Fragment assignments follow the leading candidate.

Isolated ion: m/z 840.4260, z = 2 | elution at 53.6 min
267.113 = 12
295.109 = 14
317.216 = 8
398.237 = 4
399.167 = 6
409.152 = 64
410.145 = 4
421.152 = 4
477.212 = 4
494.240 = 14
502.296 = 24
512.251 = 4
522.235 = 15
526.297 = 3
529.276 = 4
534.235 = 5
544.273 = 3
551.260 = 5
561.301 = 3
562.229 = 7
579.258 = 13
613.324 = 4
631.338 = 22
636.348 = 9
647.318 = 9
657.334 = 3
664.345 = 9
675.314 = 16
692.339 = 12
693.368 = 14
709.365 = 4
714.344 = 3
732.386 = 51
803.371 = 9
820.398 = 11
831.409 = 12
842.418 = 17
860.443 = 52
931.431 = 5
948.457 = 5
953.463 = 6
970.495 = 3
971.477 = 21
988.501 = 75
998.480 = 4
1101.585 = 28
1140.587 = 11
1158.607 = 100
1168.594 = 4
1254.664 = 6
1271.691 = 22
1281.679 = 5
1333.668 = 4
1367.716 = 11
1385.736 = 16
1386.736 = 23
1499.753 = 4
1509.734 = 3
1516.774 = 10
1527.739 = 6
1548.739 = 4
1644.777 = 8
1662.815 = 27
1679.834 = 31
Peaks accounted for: a2 267.113; b2 295.109; y3 317.216; internal-NLGL 398.237; b3 409.152; a4 494.240; y5 502.296; b4 522.235; a5 551.260; b5-NH3 562.229; b5 579.258; y6-H2O 613.324; y6 631.338; y12++ 636.348; a6 664.345; b6-NH3 675.314; b6 692.339; y13++ 693.368; y7 732.386; b7-NH3 803.371; b7 820.398; precursor-H2O++ 831.409; y8 860.443; b8-NH3 931.431; b8 948.457; y9-H2O 970.495; y9-NH3 971.477; y9 988.501; y10 1101.585; y11-H2O 1140.587; y11 1158.607; y12-NH3 1254.664; y12 1271.691; y13-H2O 1367.716; y13 1385.736; y13 M+1 1386.736; y14-NH3 1499.753; y14 1516.774; precursor 1679.834
Sequence: YMNLGLQQTEGQGLK 99%
Error: +1.5 ppm
Bond coverage: 11 of 14
Measured neutral mass: 1678.837 Da
Residues whose order the peaks leave open: G11-Q12, G13-K15

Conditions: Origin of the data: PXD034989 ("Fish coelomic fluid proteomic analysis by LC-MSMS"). Enzymatic digestion was performed using trypsin. Instrument | timsTOF Pro.